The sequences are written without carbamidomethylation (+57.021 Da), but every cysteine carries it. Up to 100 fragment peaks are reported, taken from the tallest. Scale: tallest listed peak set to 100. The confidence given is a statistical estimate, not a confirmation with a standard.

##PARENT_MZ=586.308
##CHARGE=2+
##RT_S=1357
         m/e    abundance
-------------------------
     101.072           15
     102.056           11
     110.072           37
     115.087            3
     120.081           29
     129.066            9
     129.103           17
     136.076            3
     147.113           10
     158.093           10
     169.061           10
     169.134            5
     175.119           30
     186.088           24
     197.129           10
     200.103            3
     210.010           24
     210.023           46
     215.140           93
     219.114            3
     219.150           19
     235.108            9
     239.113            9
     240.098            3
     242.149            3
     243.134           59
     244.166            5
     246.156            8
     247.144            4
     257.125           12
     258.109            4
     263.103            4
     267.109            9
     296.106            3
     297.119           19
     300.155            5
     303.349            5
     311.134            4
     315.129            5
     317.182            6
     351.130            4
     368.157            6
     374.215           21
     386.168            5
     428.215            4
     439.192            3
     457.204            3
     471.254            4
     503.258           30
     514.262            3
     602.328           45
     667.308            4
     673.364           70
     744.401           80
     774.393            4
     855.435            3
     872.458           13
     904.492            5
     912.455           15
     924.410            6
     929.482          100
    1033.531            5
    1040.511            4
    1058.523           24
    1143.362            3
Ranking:
1. IEGQAAVEQAR - 0.99
Mods: none
Matched intensity: 68%
Bond coverage: 10 of 10
Neutral mass: 1170.601 Da
Marked peaks: immonium Q at 101.072, immonium E at 102.056, y1-NH3 at 158.093, y1 at 175.119, GQ internal at 186.088, QA internal at 200.103, a2 at 215.140, EQ-H2O internal at 240.098, AAV internal at 242.149, b2 at 243.134, y2 at 246.156, GQA internal at 257.125, EQ internal at 258.109, EGQ-H2O internal at 297.119, b3 at 300.155, EGQ internal at 315.129, y3 at 374.215, EGQA internal at 386.168, b4 at 428.215, y4 at 503.258, y5 at 602.328, y6 at 673.364, y7 at 744.401, y8-NH3 at 855.435, y8 at 872.458, y9-NH3 at 912.455, y9 at 929.482, y10-H2O at 1040.511, y10 at 1058.523

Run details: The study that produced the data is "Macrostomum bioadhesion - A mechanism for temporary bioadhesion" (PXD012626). Sample from Macrostomum lignano. The sample: strain: DV1; material: tail tissue; extract: deglycosylated. Proteins were digested with trypsin. Run on Q Exactive, fragmented with HCD.